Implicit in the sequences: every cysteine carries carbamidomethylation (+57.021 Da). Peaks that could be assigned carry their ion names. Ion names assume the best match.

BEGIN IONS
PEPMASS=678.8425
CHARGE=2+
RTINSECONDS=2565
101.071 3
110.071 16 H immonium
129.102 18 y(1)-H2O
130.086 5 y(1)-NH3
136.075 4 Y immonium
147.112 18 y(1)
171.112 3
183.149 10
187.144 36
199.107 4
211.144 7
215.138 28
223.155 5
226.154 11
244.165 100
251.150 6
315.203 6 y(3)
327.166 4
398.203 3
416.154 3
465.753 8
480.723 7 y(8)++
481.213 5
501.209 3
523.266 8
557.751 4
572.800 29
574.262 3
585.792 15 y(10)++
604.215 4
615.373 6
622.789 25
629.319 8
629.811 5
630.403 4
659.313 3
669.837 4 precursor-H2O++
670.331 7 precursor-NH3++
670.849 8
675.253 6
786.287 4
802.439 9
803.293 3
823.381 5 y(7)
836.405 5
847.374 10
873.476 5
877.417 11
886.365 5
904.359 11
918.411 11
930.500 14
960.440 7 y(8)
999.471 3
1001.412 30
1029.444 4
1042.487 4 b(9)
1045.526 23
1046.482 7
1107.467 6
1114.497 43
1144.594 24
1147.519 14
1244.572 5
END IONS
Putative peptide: VSPLHTDEYPAK
Confidence: 0.80
Could also be: VSPLHTDEYAPK (0.10)
These differ by one swap of neighbours.
Observed mass: 1355.670 Da

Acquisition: Digested with trypsin. Fragmentation was carried out by HCD, with Orbitrap Exploris 480 as the instrument.